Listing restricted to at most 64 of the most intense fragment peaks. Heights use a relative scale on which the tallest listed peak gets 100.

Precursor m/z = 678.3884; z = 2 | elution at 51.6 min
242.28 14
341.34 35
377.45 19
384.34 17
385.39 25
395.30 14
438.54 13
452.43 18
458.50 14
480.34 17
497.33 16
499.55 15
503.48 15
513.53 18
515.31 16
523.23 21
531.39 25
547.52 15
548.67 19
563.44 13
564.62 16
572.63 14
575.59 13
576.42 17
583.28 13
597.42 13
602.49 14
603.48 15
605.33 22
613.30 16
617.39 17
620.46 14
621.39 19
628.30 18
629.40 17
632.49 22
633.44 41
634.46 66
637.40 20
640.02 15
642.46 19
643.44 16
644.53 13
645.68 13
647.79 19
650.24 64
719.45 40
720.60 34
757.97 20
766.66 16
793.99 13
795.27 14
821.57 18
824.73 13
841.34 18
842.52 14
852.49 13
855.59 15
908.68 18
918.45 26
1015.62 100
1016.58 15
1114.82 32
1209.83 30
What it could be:
#1 LKVPPAINQFTQ (confidence 0.99)
PTMs: none | Calculated mass: 1354.7609 Da | Share of listed intensity explained: 28% | Bonds covered: 8 of 11 | Precursor neutral mass: 1354.762 Da | Termini: one end was not made by the enzyme
Assigned peaks:
* 1015.62 = y(9)
* 719.45 = b(7)
* 341.34 = b(3)
* 1114.82 = y(10)
* 1209.83 = b(11)
* 918.45 = y(8)
* 523.23 = y(4)
* 637.40 = y(5)
* 821.57 = y(7)
* 1016.58 = y(9) isotope
* 395.30 = y(3)
* 242.28 = b(2)
* 438.54 = b(4)

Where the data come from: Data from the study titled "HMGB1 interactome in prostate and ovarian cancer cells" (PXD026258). Sampled organism(s): Homo sapiens. The sample: material: cancer cells. Peptides were produced with trypsin as the protease. Instrument: LTQ Orbitrap Velos; fragmentation: CID. Fragment tolerance: 0.5 m/z.